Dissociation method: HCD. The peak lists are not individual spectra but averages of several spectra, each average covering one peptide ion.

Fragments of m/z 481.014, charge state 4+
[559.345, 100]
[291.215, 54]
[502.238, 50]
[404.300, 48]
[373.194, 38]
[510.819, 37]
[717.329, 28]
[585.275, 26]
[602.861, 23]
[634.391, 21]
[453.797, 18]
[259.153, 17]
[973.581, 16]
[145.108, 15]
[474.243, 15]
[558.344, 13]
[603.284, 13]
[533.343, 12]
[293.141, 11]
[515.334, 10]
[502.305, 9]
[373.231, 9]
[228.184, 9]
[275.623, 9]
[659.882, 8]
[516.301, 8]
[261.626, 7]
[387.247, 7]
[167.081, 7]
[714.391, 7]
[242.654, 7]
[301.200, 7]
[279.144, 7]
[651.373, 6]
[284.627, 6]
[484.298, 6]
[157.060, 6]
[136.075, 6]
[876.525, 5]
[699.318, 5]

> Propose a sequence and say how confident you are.
1. (+144.10)-NNETNSPNK(+144.10)TELK(+144.10) (confident)

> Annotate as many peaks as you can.
145.11 tag ion; 259.15 b1; 291.22 y1; 373.19 b2; 373.23 y7^3; 387.25 internal NK(+144.10); 404.30 y2; 453.80 y5^2; 474.24 a3; 484.30 internal PNK(+144.10); 502.24 b3; 502.31 y6-NH3^2; 510.82 y6^2; 515.33 y3-H2O; 533.34 y3; 559.35 y7^2; 585.28 b4-H2O; 602.86 y8^2; 603.28 b4; 634.39 y4; 651.37 y9-NH3^2; 659.88 y9^2; 699.32 b5-H2O; 714.39 internal PNK(+144.10)TE; 717.33 b5

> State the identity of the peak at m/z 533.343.
m/z 533.343 is assigned as y3, that is, the last 3 residues (ELK), charge 1+.

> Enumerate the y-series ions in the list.
y1, y2, y3, y4, y5, y6, y7, y8 and y9.

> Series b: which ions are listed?
b1, b2, b3, b4 and b5.